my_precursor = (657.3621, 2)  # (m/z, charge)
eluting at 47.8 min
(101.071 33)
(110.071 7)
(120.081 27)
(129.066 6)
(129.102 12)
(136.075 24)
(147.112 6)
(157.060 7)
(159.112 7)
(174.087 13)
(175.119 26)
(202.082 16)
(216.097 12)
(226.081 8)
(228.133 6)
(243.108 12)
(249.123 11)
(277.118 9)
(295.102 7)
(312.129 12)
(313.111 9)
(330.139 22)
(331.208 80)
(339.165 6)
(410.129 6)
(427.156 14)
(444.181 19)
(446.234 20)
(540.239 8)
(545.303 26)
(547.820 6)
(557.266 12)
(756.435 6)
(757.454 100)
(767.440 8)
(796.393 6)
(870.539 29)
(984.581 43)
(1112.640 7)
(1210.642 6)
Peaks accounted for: {"101.07": "immonium Q", "174.09": "a2", "175.12": "y1", "202.08": "b2", "216.10": "int SQ", "228.13": "int NI", "243.11": "int QN", "312.13": "b3-H2O", "313.11": "b3-NH3", "330.14": "b3", "331.21": "y3", "427.16": "b4-NH3", "444.18": "b4", "446.23": "y4", "540.24": "b5-NH3", "545.30": "y5", "547.82": "y10-H2O++", "557.27": "b5", "757.45": "y7", "870.54": "y8", "984.58": "y9", "1112.64": "y10"}
Sequence: NSQNIVLVDGVR
Conf.: 99%
Modified residues: none
Error: -0.2 ppm
Bond coverage: 8 of 11
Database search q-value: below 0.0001
Protein match: acetyl-CoA C-acyltransferase (Mtpbeta, O77466)
Species: Drosophila melanogaster
Observed mass: 1312.710 Da
Order not fixed by the main ion series: N1-S2, V6-L7, G10-V11

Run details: The origin of the sample is Drosophila melanogaster. Protein cleavage by trypsin. The fragmentation method was HCD, and the measurements were made on Q Exactive.